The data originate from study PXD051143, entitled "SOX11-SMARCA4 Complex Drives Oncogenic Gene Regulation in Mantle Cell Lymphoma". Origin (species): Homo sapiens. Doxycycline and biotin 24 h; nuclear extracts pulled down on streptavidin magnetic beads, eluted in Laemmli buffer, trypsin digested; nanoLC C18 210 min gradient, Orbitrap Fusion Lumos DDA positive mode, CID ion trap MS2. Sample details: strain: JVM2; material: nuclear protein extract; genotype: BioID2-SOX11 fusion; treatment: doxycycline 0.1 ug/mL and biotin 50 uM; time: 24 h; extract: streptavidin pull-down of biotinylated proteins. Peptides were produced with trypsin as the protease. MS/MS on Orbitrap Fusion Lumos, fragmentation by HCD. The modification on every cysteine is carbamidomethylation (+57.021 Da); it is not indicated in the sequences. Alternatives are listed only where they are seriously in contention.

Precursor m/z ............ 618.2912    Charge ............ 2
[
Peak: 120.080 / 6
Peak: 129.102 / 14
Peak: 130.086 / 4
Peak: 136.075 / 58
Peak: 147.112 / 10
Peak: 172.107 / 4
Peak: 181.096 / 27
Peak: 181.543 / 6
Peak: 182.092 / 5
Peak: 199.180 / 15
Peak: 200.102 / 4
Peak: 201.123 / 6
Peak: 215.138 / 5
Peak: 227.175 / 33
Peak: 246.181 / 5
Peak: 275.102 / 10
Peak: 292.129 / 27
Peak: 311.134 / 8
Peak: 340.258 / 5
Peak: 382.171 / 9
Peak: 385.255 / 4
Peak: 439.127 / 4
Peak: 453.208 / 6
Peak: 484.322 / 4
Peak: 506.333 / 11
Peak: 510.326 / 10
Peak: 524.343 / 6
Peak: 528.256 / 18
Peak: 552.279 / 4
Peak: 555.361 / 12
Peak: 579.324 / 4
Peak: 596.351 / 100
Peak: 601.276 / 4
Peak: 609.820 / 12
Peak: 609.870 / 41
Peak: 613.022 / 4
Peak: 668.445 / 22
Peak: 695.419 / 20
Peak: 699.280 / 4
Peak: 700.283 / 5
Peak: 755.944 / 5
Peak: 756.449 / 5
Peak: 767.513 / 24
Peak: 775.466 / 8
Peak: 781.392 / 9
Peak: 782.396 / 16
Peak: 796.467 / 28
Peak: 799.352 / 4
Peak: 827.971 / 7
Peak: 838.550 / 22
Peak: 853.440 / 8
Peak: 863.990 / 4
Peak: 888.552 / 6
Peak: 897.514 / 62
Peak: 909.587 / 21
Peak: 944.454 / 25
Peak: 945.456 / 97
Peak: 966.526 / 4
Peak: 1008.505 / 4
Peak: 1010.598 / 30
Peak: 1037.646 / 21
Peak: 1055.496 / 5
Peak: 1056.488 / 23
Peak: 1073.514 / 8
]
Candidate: YQYCDFLVK
Match confidence: high
Precursor error: -1.1 ppm; Share of listed intensity explained: 18%; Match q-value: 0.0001; Taxon: Homo sapiens; Neutral mass: 1234.568 Da; Stretches of unproven order: Y1-Q2, C4-D5, F6-L7
Peak assignments: {"120.080": "imm F", "129.102": "y1-H2O", "130.086": "y1-NH3", "136.075": "imm Y", "147.112": "y1", "246.181": "y2", "275.102": "b2-NH3", "292.129": "b2", "506.333": "y4", "781.392": "y6", "944.454": "y7"}
Looks chimeric with: ILITTVPPNLR, 2+, precursor 618.89. Ions: b2 227.175, b3 340.258, y5 596.351, y6 695.419, y7 796.467, y8 897.514, y9 1010.598